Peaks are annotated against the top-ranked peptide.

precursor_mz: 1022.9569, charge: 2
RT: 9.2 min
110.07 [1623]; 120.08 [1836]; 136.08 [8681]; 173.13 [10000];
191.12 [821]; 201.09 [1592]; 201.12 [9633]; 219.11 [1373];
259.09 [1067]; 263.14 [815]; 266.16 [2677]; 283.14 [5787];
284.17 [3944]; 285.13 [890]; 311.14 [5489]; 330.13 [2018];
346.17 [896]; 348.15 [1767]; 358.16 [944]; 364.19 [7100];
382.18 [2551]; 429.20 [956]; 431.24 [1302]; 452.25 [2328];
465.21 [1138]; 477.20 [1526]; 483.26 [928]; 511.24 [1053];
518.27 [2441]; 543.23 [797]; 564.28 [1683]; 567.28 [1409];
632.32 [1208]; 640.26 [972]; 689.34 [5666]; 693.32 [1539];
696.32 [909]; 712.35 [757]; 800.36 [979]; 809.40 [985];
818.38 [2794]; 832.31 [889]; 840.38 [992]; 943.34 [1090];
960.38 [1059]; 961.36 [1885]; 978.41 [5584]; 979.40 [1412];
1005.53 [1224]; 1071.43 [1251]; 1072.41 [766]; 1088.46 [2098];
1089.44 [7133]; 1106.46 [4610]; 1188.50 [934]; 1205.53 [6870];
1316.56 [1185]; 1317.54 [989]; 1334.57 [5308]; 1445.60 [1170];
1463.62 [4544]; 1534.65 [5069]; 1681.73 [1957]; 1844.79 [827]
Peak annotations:
- 110.07: imm(H)
- 120.08: imm(F)
- 136.08: imm(Y)
- 173.13: a2
- 191.12: int FA-CO
- 201.12: b2
- 219.11: int FA
- 259.09: int EE
- 263.14: int VY
- 266.16: y2-H2O
- 283.14: int YF-CO
- 284.17: y2
- 285.13: int FH
- 311.14: int YF
- 330.13: int AEE
- 346.17: b3-H2O
- 348.15: int FAE
- 358.16: int EEV
- 364.19: b3
- 382.18: int YFA
- 429.20: int AEEV
- 431.24: y3
- 477.20: int FAEE
- 518.27: y4
- 564.28: b5-H2O
- 632.32: y5
- 689.34: y6
- 693.32: b6-H2O
- 800.36: y7-H2O
- 818.38: y7
- 840.38: b7
- 978.41: y8
- 1088.46: y9-H2O
- 1089.44: y9-NH3
- 1106.46: y9
- 1188.50: y10-NH3
- 1205.53: y10
- 1316.56: y11-H2O
- 1317.54: y11-NH3
- 1334.57: y11
- 1445.60: y12-H2O
- 1463.62: y12
- 1534.65: y13
- 1681.73: y14
- 1844.79: y15
Interpretation: TVYFAEEVQC[+57.0215]EGNSFHK - 99%
Mods: carbamidomethylation on C10; Formula: C90H129N23O30S; Calculated mass: 2043.8996 Da; Mass error: -0.2 ppm; Cleavages seen: 14 of 16; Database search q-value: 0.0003; Residues whose order the peaks leave open: T1-V2, H16-K17

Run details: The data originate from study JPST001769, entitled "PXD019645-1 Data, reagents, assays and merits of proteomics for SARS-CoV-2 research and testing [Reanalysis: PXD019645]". Digest: trypsin. Recorded on Orbitrap Fusion Lumos.